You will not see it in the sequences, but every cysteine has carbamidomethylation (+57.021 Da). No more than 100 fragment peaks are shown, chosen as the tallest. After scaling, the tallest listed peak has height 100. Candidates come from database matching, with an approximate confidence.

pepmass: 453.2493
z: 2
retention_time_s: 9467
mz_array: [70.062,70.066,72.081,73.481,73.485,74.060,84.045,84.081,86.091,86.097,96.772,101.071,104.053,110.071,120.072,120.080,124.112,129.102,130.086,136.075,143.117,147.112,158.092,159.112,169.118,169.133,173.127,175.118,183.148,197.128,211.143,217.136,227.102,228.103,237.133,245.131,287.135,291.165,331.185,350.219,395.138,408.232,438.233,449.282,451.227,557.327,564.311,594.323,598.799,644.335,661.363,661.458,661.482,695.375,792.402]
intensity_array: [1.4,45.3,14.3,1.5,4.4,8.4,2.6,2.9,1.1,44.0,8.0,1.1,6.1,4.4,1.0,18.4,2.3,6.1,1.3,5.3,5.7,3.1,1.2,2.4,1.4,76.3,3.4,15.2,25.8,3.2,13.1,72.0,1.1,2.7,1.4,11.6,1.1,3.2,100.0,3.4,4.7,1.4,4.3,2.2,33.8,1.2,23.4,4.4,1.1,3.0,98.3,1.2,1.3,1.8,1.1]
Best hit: LMPLFER, probability 0.99
Modifications: none | Theoretical neutral mass: 904.4841 Da | Error: -0.0 ppm | Share of listed intensity explained: 73% | Observed mass: 904.484 Da | Order not fixed by the main ion series: F5-E6
Annotation: y5++ 331.185, y5 661.363, a2 217.136, P immonium 70.066, L/I immonium 86.097, y3 451.227, int. PL-CO 183.148, y4 564.311, F immonium 120.080, y1 175.118, int. PL 211.143, b2 245.131, M immonium 104.053, y5-NH3 644.335, E-H2O immonium 84.045, y1-NH3 158.092, y6 792.402, y2-NH3 287.135

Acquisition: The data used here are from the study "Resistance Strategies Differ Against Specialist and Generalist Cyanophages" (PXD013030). Conditions of this sample: organism: Synechococcus; treatment: cyanophage infection. Digestion of the proteins employed trypsin. Measured on Q Exactive (HCD).